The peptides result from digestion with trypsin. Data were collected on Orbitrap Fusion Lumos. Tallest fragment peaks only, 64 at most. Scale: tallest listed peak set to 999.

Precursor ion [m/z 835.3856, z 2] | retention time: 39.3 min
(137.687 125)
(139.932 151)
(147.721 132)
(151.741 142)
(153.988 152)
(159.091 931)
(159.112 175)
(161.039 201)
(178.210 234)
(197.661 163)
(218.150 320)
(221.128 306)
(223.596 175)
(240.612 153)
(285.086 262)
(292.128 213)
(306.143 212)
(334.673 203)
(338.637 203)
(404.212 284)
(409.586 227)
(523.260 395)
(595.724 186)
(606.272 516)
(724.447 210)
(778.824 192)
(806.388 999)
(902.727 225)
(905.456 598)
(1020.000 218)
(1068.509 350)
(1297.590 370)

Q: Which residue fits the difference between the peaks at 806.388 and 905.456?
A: The gap amounts to 99.068; the matching residue is valine (V) at residue mass 99.068.

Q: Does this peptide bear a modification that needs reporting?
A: Yes, report deamidation on N11.

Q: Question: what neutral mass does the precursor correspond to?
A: The calculation (m/z − 1.00728) × 2 returns 1668.757 Da.

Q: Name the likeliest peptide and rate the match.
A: VSWDNYVTVSN(deam)ADAK
Confidence: 98%

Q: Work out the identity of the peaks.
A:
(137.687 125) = ?
(139.932 151) = ?
(147.721 132) = ?
(151.741 142) = ?
(153.988 152) = ?
(159.091 931) = W immonium
(159.112 175) = a2
(161.039 201) = ?
(178.210 234) = ?
(197.661 163) = ?
(218.150 320) = y2
(221.128 306) = ?
(223.596 175) = ?
(240.612 153) = ?
(285.086 262) = ?
(292.128 213) = ?
(306.143 212) = ?
(334.673 203) = ?
(338.637 203) = ?
(404.212 284) = y4
(409.586 227) = ?
(523.260 395) = ?
(595.724 186) = ?
(606.272 516) = y6
(724.447 210) = ?
(778.824 192) = ?
(806.388 999) = y8
(902.727 225) = ?
(905.456 598) = y9
(1020.000 218) = ?
(1068.509 350) = ?
(1297.590 370) = y12

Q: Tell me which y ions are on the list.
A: y2, y4, y6, y8, y9 and y12.

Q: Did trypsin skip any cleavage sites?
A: No.

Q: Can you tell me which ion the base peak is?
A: m/z 806.388: y8, the last 8 residues (TVSNADAK), charge 1+.